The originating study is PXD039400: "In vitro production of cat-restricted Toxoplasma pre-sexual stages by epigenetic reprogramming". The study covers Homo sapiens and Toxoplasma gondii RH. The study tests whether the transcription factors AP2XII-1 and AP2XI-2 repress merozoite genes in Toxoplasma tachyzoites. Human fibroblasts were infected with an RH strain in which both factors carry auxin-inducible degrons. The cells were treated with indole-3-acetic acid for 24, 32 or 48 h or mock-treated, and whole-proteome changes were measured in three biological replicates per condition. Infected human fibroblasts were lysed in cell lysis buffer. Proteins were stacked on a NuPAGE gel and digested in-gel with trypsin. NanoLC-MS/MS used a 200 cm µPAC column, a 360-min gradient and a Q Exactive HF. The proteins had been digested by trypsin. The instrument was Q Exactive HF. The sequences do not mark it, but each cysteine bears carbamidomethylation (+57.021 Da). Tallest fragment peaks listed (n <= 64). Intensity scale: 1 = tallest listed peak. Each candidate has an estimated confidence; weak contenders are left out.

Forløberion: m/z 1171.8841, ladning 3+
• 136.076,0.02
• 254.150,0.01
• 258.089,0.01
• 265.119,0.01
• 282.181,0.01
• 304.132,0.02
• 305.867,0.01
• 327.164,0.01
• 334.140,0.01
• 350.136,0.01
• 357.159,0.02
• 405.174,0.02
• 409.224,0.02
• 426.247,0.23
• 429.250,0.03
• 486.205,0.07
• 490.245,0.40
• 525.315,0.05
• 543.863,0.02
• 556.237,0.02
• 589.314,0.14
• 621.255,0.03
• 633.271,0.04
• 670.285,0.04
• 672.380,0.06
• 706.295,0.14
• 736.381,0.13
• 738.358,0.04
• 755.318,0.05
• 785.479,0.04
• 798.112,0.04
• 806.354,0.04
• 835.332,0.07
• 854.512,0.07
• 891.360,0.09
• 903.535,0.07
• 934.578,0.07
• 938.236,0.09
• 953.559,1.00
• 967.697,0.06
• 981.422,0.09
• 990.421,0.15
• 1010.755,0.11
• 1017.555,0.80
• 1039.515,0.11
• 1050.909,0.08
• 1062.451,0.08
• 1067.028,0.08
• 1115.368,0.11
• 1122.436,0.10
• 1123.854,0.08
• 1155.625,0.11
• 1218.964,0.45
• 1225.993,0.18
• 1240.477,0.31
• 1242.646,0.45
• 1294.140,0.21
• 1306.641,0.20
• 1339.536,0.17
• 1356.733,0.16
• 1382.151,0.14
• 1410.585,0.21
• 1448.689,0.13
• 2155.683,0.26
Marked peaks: y4 at 490.245, y5 at 589.314, y6 at 736.381, y9 at 1017.555, y12 at 1306.641, b3 at 350.136, b6 at 706.295, b7 at 835.332, b10 at 1240.477, b11 at 1339.536, b12 at 1410.585, y4-CH4SO at 426.247, y5-CH4SO at 525.315, y6-CH4SO at 672.380, y9-CH4SO at 953.559, y12-CH4SO at 1242.646, int(PAL) at 282.181, int(PCV) at 357.159, int(PALF) at 429.250, int(EPCV) at 486.205, int(PCVEF) at 633.271, imm Y at 136.076
Proposed peptide: YGEPCVEFEEVAVTYASYLSSDPALFVPAM[+15.9949]R - probable, 90%
Modified residues: oxidation on M30; Share of listed intensity explained: 56%; Cleavages seen: 11 of 30; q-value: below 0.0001; From protein: WD domain, G-beta repeat-containing protein (BN1205_095510, A0A125YVF2); Protein's organism: Toxoplasma gondii; Precursor neutral mass: 3512.630 Da; Order taken from the database: Y1-E3, P4-V6, F8-E10, V13-L19, S20-D22, P23-L25, P28-R31